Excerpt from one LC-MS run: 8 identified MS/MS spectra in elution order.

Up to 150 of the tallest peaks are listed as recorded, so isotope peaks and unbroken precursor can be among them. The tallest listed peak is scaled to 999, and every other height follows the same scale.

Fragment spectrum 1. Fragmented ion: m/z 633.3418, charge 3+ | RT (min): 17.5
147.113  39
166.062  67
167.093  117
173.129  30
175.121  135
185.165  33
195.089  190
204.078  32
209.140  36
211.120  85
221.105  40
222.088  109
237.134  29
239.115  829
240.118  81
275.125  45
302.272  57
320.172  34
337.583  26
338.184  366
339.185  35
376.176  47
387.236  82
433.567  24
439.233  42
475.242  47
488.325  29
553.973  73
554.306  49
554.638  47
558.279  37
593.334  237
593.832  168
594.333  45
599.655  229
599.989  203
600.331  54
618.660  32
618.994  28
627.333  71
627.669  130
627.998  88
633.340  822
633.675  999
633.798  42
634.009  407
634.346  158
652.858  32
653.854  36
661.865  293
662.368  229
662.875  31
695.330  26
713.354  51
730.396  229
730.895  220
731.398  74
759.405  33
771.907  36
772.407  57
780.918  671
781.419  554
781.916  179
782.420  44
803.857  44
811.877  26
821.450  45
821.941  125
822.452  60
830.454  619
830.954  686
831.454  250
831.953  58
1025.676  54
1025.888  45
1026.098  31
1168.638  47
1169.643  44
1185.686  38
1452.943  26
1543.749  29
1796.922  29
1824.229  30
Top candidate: THVTHHPISDREVTLR
Assignment confidence: 0.99
Mods: none | Matched intensity: 87% | Bond coverage: 9 of 15 | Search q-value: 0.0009
Explained peaks: precursor^3+ iso1 633.675; b2 239.115; precursor^3+ 633.340; y14^2+ iso1 830.954; y13^2+ 780.918; y14^2+ 830.454; y13^2+ iso1 781.419; precursor^3+ iso2 634.009; b3 338.184; y11^2+ 661.865; y14^2+ iso2 831.454; y10^2+ 593.334; y11^2+ iso1 662.368; y15^3+ 599.655; y12^2+ 730.396; y12^2+ iso1 730.895; y15^3+ iso1 599.989; y13^2+ iso2 781.916; y10^2+ iso1 593.832; precursor^3+ iso3 634.346; y1 175.121; precursor-NH3^3+ 627.669; y14-NH3^2+ 821.941; a2 211.120; y6^2+ 387.236; b2 iso1 240.118; y12^2+ iso2 731.398; y14^3+ 553.973; precursor-H2O^3+ 627.333; y14^2+ iso3 831.953; y13-NH3^2+ 772.407; b6 713.354; y14^3+ iso1 554.306; y14^3+ iso2 554.638; y10-NH3 1168.638; internal-HVTH 475.242; internal-THH 376.176; internal-HH 275.125; y14-H2O^2+ 821.450; y10^2+ iso2 594.333; y13^2+ iso3 782.420; y10-NH3 iso1 1169.643; b4 439.233; b2-H2O 221.105; b5-H2O 558.279; y13-H2O^2+ 771.907; internal-HV-CO 209.140; b3 iso1 339.185; b3-H2O 320.172; y11-H2O^2+ 652.858; y11^2+ iso2 662.875; internal-HV 237.134; y4 488.325

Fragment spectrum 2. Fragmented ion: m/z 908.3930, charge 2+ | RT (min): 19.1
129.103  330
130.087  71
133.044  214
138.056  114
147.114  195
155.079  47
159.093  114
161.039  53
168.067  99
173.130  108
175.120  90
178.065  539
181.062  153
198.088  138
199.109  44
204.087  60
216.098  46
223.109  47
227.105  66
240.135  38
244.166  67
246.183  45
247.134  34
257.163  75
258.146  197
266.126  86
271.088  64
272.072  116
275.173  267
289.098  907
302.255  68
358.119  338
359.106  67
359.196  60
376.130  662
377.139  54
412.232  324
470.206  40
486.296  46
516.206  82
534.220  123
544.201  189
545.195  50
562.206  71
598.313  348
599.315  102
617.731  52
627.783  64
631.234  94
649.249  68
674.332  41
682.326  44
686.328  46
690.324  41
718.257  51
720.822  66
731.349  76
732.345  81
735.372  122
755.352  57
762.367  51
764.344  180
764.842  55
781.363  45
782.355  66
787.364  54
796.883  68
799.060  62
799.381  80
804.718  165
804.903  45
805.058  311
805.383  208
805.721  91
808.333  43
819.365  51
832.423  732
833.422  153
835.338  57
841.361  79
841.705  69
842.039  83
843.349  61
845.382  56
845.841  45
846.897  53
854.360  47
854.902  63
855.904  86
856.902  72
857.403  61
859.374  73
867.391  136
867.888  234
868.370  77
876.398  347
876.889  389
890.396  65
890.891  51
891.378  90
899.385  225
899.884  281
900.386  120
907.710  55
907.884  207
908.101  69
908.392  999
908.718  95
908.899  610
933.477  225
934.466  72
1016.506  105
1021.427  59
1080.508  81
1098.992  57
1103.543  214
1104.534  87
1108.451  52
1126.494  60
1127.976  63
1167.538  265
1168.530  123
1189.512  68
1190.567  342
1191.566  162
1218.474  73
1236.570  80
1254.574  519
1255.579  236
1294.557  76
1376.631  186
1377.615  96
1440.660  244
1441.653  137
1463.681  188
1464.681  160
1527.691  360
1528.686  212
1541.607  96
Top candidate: C[+57.0215]QSWSSM[+15.9949]TPHWHQK
Assignment confidence: 0.99
Mods: carbamidomethylation on C1 and oxidation on M7 | Matched intensity: 63% | Bond coverage: 12 of 13 | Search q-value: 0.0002 | Organism: Equus caballus
Explained peaks: precursor^2+ 908.392; b2 289.098; y6 832.423; b3 376.130; precursor^2+ iso1 908.899; y10 1254.574; y12 1527.691; y4 598.313; precursor-CH4SO^2+ 876.398; b3-H2O 358.119; y1-H2O 129.103; y3 412.232; precursor-NH3^2+ 899.884; y2 275.173; y9 1167.538; y11 1440.660; y10 iso1 1255.579; y7 933.477; precursor-H2O^2+ 899.385; a1 133.044; y9-CH4SO 1103.543; y12 iso1 1528.686; y2-NH3 258.146; y1 147.114; b4-H2O 544.201; y12-CH4SO 1463.681; y12^2+ 764.344; y12-CH4SO iso1 1464.681; y6 iso1 833.422; internal-QS-H2O 198.088; y11 iso1 1441.653; y5 735.372; precursor-NH3^2+ iso1 900.386; b2-NH3 272.072; imm(W) 159.093; y8-CH4SO 1016.506; y4 iso1 599.315; b12 1541.607; b5-H2O 631.234; internal-HQ 266.126; y12-CH4SO^2+ 732.345; y8 1080.508; y10-H2O 1236.570; y2-H2O 257.163; b10 1218.474; y1-NH3 130.087; b4 562.206; b5 649.249; b3-NH3 359.106; y11^2+ 720.822; b2-H2O 271.088; y10^2+ 627.783; y12-H2O^2+ 755.352; b13^2+ 835.338; y12^2+ iso1 764.842; y13-H2O^2+ 819.365; b6-H2O 718.257; internal-QS 216.098; internal-TP 199.109

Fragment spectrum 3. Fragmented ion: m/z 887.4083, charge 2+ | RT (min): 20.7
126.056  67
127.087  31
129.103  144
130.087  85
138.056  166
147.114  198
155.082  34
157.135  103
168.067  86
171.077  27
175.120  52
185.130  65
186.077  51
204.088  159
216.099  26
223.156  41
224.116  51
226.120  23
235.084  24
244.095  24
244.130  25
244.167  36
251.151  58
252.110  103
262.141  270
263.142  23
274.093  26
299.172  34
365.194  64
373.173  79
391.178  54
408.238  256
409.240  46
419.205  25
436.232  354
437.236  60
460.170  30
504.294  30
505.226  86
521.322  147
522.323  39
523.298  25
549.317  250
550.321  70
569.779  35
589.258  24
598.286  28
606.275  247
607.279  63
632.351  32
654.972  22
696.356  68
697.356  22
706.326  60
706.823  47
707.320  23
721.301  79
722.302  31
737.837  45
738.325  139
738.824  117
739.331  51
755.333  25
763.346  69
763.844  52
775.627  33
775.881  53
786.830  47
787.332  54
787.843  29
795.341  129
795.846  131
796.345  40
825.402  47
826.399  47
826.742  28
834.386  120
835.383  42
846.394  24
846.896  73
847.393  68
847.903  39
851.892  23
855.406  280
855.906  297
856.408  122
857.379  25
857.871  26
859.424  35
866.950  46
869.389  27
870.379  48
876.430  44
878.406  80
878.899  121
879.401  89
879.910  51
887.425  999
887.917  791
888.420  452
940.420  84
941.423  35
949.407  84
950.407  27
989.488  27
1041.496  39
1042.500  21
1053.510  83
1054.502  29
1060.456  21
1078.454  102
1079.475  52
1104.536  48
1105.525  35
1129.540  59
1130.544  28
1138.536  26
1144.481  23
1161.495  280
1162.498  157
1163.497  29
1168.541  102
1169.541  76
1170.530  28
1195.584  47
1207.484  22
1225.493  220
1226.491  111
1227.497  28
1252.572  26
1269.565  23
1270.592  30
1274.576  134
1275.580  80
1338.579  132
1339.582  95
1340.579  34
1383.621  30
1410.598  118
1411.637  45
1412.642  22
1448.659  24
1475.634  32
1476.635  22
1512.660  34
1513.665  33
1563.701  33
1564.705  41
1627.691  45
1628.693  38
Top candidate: AINHIM[+15.9949]EDLDTNEDK
Assignment confidence: 0.99
Mods: oxidation on M6 | Matched intensity: 65% | Bond coverage: 14 of 14 | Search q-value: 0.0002 | Organism: Equus caballus
Explained peaks: b4 436.232; precursor-CH4SO^2+ iso1 855.906; precursor-CH4SO^2+ 855.406; y10-CH4SO 1161.495; y2 262.141; a4 408.238; b5 549.317; y5 606.275; y10 1225.493; y1 147.114; y10-CH4SO iso1 1162.498; a5 521.322; y1-H2O 129.103; y12^2+ 738.325; y11-CH4SO 1274.576; y11 1338.579; y13^2+ iso1 795.846; y13^2+ 795.341; precursor-CH4SO^2+ iso2 856.408; precursor-NH3^2+ 878.899; y7 834.386; y12^2+ iso1 738.824; y10 iso1 1226.491; internal-NH 252.110; a2 157.135; b10 1168.541; y9 1078.454; y11 iso1 1339.582; precursor-NH3^2+ iso1 879.401; y4 505.226; y1-NH3 130.087; y8 949.407; b8 940.420; b9 1053.510; y11-CH4SO iso1 1275.580; precursor-H2O^2+ 878.406; y6 721.301; y3-H2O 373.173; b10 iso1 1169.541; b5 iso1 550.321; y13-CH4SO^2+ 763.346; b6 696.356; b2 185.130; internal-INH 365.194; y5 iso1 607.279; y12-CH4SO^2+ 706.326; b4 iso1 437.236; internal-HI 251.151; y3 391.178; y13-NH3^2+ iso1 787.332; y13-CH4SO^2+ iso1 763.844; internal-NH-CO 224.116; y12^2+ iso2 739.331; precursor-NH3^2+ iso2 879.910; b10-CH4SO 1104.536; b7 iso1 826.399; b7 825.402; y13-NH3^2+ 786.830; y12-CH4SO^2+ iso1 706.823; a4 iso1 409.240; b14 1627.691; y12-CH4SO 1411.637; y7 iso1 835.383; b14-CH4SO iso1 1564.705; internal-HI-CO 223.156; y13^2+ iso2 796.345; a5 iso1 522.323; b14 iso1 1628.693; b8 iso1 941.423; b13 1512.660; b3 299.172; y11 iso2 1340.579; b13 iso1 1513.665; b14-CH4SO 1563.701; y12 1475.634; b6-CH4SO 632.351; y6 iso1 722.302; b12 1383.621; internal-DTNE 460.170; y10-CH4SO iso2 1163.497; y10 iso2 1227.497; y8 iso1 950.407; b11-NH3 1252.572; internal-TN 216.099; y2-H2O 244.130; b4-NH3 419.205; y5-NH3 589.258; internal-NE 244.095; b11 1269.565; y2 iso1 263.142; y12-CH4SO^2+ iso2 707.320; y14^2+ 851.892; y12-CH4SO iso1 1412.642; y12 iso1 1476.635; b6 iso1 697.356; y10-H2O 1207.484; y9-H2O 1060.456

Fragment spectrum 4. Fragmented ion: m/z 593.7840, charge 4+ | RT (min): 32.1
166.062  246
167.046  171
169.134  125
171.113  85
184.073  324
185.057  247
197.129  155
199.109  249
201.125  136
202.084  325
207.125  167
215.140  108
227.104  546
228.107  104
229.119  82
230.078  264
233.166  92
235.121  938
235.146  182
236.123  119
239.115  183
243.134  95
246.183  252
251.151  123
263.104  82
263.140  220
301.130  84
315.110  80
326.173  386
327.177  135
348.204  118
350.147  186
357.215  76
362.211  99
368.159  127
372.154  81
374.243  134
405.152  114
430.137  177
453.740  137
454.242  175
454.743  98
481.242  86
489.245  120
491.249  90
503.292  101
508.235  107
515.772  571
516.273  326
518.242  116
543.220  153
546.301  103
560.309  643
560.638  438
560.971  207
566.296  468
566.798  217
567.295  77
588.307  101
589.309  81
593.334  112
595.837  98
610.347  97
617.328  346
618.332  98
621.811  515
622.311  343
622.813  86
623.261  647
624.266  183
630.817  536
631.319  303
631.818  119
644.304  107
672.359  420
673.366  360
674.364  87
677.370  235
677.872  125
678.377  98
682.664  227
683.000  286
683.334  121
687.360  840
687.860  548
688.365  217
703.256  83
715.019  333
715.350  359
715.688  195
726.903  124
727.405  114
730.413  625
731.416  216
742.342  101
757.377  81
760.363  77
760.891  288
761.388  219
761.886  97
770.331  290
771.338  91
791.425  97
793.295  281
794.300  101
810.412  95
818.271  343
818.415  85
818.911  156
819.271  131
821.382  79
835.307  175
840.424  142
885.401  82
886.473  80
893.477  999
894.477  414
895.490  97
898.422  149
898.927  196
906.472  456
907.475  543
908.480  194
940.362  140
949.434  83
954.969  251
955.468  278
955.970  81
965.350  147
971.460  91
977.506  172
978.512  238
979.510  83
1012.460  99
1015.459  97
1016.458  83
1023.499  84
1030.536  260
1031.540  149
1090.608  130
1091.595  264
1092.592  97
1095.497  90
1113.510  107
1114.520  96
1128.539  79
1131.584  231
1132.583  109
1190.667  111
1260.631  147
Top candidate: NDPHLC[+57.0215]DFLETHYLNEQVK
Assignment confidence: 0.99
Mods: carbamidomethylation on C6 | Matched intensity: 50% | Bond coverage: 16 of 18 | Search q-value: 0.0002
Explained peaks: y7 893.477; y11^2+ 687.360; internal-PHLC[+57.0215]D 623.261; y6 730.413; y8^2+ 515.772; y11^2+ iso1 687.860; y10^2+ 630.817; y10-H2O^2+ 621.811; y9^2+ 566.296; y7 iso1 894.477; y17^3+ iso1 715.350; y5 617.328; y10-H2O^2+ iso1 622.311; y17^3+ 715.019; y8^2+ iso1 516.273; a2 202.084; y10^2+ iso1 631.319; internal-PHLC[+57.0215]DF 770.331; y12^2+ 760.891; y16^3+ iso1 683.000; y15^2+ iso1 955.468; b2 230.078; y8 1030.536; y2 246.183; y15^2+ 954.969; y9 1131.584; y16^3+ 682.664; y12^2+ iso1 761.388; y9^2+ iso1 566.798; y11^2+ iso2 688.365; y6 iso1 731.416; y14^2+ iso1 898.927; y17^3+ iso2 715.688; internal-DPH 350.147; internal-PHLC[+57.0215]D iso1 624.266; b7-NH3 835.307; y13^2+ iso1 818.911; y14^2+ 898.422; y8 iso1 1031.540; y10 1260.631; y3 374.243; internal-ETH 368.159; y16^3+ iso2 683.334; y10^2+ iso2 631.818; internal-PHL 348.204; y9 iso1 1132.583; internal-PHLC[+57.0215] 508.235; b18^2+ 1113.510; y5 iso1 618.332; y12^2+ iso2 761.886; internal-PHLC[+57.0215]DF iso1 771.338; internal-FLET 491.249; internal-LETH 481.242; y10-H2O^2+ iso2 622.813; y13^2+ 818.415; y16^2+ 1023.499; y15^2+ iso2 955.970; internal-NEQ 372.154; y9^2+ iso2 567.295; y3-NH3 357.215

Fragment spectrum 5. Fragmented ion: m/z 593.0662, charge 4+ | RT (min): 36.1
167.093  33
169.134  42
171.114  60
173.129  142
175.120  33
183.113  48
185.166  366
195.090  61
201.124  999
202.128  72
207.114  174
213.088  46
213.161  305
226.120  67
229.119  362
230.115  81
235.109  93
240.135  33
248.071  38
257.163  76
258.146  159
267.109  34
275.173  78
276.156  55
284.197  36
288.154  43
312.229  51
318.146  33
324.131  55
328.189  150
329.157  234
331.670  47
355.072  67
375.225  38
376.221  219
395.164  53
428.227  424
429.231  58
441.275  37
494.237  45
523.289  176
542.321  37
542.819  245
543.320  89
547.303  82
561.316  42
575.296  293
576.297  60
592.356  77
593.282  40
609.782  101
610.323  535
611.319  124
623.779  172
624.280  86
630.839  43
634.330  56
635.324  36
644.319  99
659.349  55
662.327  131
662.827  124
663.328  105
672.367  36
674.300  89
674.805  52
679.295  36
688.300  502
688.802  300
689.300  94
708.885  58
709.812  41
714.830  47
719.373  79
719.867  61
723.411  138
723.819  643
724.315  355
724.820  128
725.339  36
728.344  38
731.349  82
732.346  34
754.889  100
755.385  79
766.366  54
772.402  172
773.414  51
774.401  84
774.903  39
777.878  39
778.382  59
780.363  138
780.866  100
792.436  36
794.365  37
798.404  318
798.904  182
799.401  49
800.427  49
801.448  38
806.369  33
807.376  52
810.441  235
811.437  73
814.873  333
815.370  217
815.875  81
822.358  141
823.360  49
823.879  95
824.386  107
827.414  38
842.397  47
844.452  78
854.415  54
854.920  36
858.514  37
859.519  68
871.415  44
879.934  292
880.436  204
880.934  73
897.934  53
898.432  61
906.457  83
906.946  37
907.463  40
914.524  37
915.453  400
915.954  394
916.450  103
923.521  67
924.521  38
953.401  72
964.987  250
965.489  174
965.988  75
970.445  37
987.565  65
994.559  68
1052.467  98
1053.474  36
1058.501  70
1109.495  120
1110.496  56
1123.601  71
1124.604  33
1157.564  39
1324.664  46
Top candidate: DIVLVAYSALGSHRDPNWVEK
Assignment confidence: 0.99
Mods: none | Matched intensity: 29% | Bond coverage: 11 of 20 | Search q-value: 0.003
Explained peaks: a2 201.124; y16^2+ 915.453; y16^2+ iso1 915.954; b2 229.119; y14^2+ 798.404; y15^2+ 879.934; y17^2+ 964.987; y15^2+ iso1 880.436; y14^2+ iso1 798.904; y17^2+ iso1 965.489; y6 772.402; y2-H2O 258.146; b3 328.189; y16^2+ iso2 916.450; y13^2+ 754.889; y16-H2O^2+ 906.457; y13^2+ iso1 755.385; y12^2+ 719.373; y17^2+ iso2 965.988; y15^2+ iso2 880.934; a2 iso1 202.128; y2 276.156; internal-VLV 312.229; y14^2+ iso2 799.401; y15-NH3^2+ 871.415; y3 375.225; b4 441.275; y16-NH3^2+ 906.946; internal-LVA 284.197

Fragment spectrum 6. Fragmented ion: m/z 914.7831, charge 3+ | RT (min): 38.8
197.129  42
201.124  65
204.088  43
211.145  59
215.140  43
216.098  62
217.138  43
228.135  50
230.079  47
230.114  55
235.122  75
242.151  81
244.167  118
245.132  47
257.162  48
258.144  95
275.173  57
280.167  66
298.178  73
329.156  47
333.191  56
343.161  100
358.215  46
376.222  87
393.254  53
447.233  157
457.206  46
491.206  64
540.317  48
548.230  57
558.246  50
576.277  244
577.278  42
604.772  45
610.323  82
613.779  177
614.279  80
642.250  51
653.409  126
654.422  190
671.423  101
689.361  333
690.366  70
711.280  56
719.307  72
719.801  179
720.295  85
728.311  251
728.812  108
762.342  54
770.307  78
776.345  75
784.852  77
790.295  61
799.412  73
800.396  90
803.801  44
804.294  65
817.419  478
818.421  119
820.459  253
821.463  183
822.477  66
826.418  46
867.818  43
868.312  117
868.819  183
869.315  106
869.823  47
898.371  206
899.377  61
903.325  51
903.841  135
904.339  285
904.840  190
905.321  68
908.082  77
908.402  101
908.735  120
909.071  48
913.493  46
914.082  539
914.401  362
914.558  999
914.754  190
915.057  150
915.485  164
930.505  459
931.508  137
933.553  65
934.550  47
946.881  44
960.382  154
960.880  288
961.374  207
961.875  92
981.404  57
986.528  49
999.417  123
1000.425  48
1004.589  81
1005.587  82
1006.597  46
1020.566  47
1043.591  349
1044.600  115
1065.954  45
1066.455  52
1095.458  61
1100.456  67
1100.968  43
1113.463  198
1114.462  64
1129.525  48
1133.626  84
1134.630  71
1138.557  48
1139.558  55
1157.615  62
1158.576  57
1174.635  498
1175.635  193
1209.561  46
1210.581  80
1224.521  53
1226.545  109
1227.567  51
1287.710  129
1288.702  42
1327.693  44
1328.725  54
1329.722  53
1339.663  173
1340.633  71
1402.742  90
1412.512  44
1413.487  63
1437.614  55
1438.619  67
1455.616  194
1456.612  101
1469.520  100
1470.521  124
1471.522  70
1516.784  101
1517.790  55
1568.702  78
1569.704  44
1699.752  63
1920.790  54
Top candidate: HPEYDQQTNLNDIMLLQLENSAR
Assignment confidence: 0.99
Mods: none | Matched intensity: 44% | Bond coverage: 17 of 22 | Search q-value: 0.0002 | Organism: Equus caballus
Explained peaks: y10 1174.635; y7 817.419; y8 930.505; y9 1043.591; y6 689.361; b12^2+ 728.311; y5 576.277; b7 898.371; b9 1113.463; b12 1455.616; y10 iso1 1175.635; b12-NH3^2+ 719.801; b10^2+ 613.779; y4 447.233; y8 iso1 931.508; y11 1287.710; b8 999.417; y7 iso1 818.421; y9 iso1 1044.600; b10 1226.545; b12^2+ iso1 728.812; b12 iso1 1456.612; y13 1516.784; internal-LND 343.161; y7-NH3 800.396; y12 1402.742; internal-LQ 242.151; b10^2+ iso1 614.279; b6 770.307; b13 1568.702; b13^2+ 784.852; b13-NH3^2+ 776.345; b2 235.122; y7-H2O 799.412; b12-H2O^2+ 719.307; y6 iso1 690.366; b12-H2O iso1 1438.619; b8-H2O^2+ 491.206; b9 iso1 1114.462; b14 1699.752; internal-TN 216.098; y10-NH3 1157.615; b7 iso1 899.377; b9-H2O 1095.458; b8-H2O 981.404; b9-H2O^2+ 548.230; y3 333.191; b12-H2O 1437.614; b19-H2O^2+ 1139.558; internal-QT 230.114; y13 iso1 1517.790; b5 642.250; internal-NL 228.135; b8 iso1 1000.425; internal-ND 230.079; internal-IM 245.132; internal-IML 358.215; internal-NLND 457.206; b10-H2O^2+ 604.772; b13 iso1 1569.704; internal-IM-CO 217.138; y5 iso1 577.278

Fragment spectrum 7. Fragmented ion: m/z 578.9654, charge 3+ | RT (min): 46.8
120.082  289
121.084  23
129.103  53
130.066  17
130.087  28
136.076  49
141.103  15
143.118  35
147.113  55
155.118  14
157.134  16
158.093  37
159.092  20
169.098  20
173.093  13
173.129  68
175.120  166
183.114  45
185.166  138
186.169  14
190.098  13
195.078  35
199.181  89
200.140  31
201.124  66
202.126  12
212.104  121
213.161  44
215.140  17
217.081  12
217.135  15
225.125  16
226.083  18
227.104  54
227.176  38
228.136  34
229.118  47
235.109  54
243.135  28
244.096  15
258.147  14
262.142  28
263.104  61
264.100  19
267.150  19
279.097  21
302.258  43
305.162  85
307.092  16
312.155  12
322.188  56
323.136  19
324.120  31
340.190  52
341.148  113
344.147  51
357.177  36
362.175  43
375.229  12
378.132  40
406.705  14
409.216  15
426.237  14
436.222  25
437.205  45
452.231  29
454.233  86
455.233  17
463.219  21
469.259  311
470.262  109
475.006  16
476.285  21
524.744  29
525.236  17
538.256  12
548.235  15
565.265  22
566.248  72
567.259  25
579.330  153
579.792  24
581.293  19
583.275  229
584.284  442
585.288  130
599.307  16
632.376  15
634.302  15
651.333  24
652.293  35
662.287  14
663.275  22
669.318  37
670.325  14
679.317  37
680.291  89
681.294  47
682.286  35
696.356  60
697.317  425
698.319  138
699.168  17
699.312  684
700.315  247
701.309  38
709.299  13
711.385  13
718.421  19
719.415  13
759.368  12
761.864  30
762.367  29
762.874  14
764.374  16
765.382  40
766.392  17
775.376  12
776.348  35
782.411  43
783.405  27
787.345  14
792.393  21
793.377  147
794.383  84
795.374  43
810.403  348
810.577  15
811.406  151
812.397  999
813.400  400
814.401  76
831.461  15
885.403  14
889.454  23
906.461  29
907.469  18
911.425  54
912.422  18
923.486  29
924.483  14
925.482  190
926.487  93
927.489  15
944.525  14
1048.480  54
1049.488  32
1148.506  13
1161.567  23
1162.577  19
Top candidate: NPELENLLLDDFFR
Assignment confidence: 0.99
Mods: none | Matched intensity: 78% | Bond coverage: 12 of 13 | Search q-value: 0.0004
Explained peaks: y6 812.397; y5 699.312; y4 584.284; b6 697.317; y6 iso1 813.400; b7 810.403; y3 469.259; imm(F) 120.082; y5 iso1 700.315; b5 583.275; y7 925.482; y1 175.120; b7 iso1 811.406; b7-NH3 793.377; b6 iso1 698.319; y4 iso1 585.288; b2 212.104; b3 341.148; internal-LENL 470.262; y7 iso1 926.487; b6-NH3 680.291; internal-LL-CO 199.181; b4 454.233; y2-NH3 305.162; b7-NH3 iso1 794.383; y6 iso2 814.401; b5-NH3 566.248; internal-LD-CO 201.124; internal-DF 263.104; internal-PELENL 696.356; y2 322.188; internal-DF-CO 235.109; internal-PE 227.104; internal-PEL 340.190; internal-LDD 344.147; b6-NH3 iso1 681.294; internal-LD 229.118; b4-NH3 437.205; y6-NH3 795.374; a7 782.411; internal-DDF 378.132; internal-LL 227.176; y1-NH3 158.093; internal-LEN 357.177; y5-NH3 682.286; b2-NH3 195.078; internal-NL 228.136; b3-NH3 324.120; internal-NL-CO 200.140; b8-NH3 906.461; y3-NH3 452.231; b8 923.486; internal-EL 243.135; y4-NH3 567.259; b4-H2O 436.222; imm(F) iso1 121.084; b5-H2O 565.265; b7-H2O 792.393; b3-H2O 323.136; internal-EN-H2O 226.083; b8-NH3 iso1 907.469; internal-EL-CO 215.140; b4 iso1 455.233; internal-EL-H2O 225.125; y7 iso2 927.489; internal-EN 244.096; a4 426.237; b8 iso1 924.483; y6^2+ 406.705; internal-LD-CO iso1 202.126

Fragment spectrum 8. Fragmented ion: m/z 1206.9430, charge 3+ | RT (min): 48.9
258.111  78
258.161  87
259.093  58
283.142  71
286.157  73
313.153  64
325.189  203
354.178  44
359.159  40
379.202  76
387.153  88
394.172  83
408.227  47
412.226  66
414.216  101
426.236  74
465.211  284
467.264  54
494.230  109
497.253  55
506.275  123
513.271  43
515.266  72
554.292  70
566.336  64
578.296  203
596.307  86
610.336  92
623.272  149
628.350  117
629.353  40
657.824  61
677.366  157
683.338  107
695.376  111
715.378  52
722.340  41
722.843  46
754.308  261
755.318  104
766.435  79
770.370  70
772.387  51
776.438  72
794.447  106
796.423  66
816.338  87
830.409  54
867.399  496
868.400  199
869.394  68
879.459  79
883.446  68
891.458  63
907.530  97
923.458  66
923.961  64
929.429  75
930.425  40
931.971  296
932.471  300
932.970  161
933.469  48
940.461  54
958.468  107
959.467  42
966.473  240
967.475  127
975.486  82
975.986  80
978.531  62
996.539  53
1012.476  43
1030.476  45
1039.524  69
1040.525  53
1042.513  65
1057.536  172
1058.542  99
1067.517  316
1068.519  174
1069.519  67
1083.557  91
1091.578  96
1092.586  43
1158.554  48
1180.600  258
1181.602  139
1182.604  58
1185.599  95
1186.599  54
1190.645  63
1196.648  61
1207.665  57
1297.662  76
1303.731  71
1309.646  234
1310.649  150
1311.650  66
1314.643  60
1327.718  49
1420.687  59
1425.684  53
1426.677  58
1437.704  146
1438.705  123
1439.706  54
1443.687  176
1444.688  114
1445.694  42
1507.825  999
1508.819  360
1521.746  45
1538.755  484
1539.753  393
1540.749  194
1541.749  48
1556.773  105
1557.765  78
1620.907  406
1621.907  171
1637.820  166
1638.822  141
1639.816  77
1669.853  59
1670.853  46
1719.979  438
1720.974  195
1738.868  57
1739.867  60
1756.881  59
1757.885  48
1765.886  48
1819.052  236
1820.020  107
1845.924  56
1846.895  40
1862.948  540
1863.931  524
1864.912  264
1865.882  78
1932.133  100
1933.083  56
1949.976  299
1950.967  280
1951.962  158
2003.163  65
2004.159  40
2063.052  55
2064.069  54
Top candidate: WVQTLSDQVQEELLSPQVTQELTVLMEDTMK
Assignment confidence: 0.99
Mods: none | Matched intensity: 59% | Bond coverage: 27 of 30 | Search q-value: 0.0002 | Organism: Equus caballus
Explained peaks: y16 1862.948; y7 867.399; y13 1538.755; y13 iso1 1539.753; y9 1067.517; y16^2+ iso1 932.471; y17 1949.976; y16^2+ 931.971; y17 iso1 1950.967; y6 754.308; y10 1180.600; y8 966.473; y11 1309.646; internal-PQV 325.189; y7 iso1 868.400; y13 iso2 1540.749; b12 1443.687; y9 iso1 1068.519; b9 1057.536; y14 1637.820; y16^2+ iso2 932.970; y17 iso2 1951.962; y11 iso1 1310.649; y5 623.272; y12 1437.704; y14 iso1 1638.822; y10 iso1 1181.602; y8 iso1 967.475; y12 iso1 1438.705; b5 628.350; b12 iso1 1444.688; y4 494.230; internal-PQVTQE 683.338; b8 958.468; b13 1556.773; y6 iso1 755.318; b3 414.216; b9 iso1 1058.542; b10 1185.599; b5-H2O 610.336; internal-QEE 387.153; a2 258.161; y17^2+ 975.486; y17^2+ iso1 975.986; internal-QE 258.111; b13 iso1 1557.765; y14 iso2 1639.816; y3 379.202; internal-LSPQ 426.236; b2 286.157; b4 515.266; b9-H2O 1039.524; y15^2+ 883.446; y9 iso2 1069.519; y16-NH3^2+ 923.458; y11 iso2 1311.650; y16-NH3^2+ iso1 923.961; internal-SPQ 313.153; b15-H2O iso1 1739.867; b11 1314.643; b14 1669.853; y12-NH3 1420.687; b15 1756.881; y10 iso2 1182.604; b12-H2O iso1 1426.677; internal-EE 259.093; b15-H2O 1738.868; y16-NH3 1845.924; y18 2063.052; b4-H2O 497.253; b10 iso1 1186.599; y12 iso2 1439.706; b7 830.409; y18 iso1 2064.069; b8-H2O 940.461; b9-H2O iso1 1040.525; b12-H2O 1425.684; b6 715.378; y13 iso3 1541.749; y15 1765.886; b15 iso1 1757.885; y16^2+ iso3 933.469; b14 iso1 1670.853; b8 iso1 959.467; b12 iso2 1445.694; internal-TQE 359.159; b5 iso1 629.353
Likely also present: EPGQALVVLPLTITTDFIPSFR [z=2] - y4 506.275; b6 596.307; b7 695.376; b8 794.447; b9 907.530; y9 1083.557; y13 1507.825; y14 1620.907; y15 1719.979; y16 1819.052; y17 1932.133; y18 2003.163

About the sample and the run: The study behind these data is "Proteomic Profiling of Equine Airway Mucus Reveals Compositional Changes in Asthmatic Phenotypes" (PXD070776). The origin of the sample is Equus caballus. The sample: material: airway mucus from bronchoalveolar lavage fluid; extract: Alcian Blue precipitated mucus pellet, FASP tryptic digest. Digestion protease: trypsin. Run on Q Exactive HF, fragmented with HCD.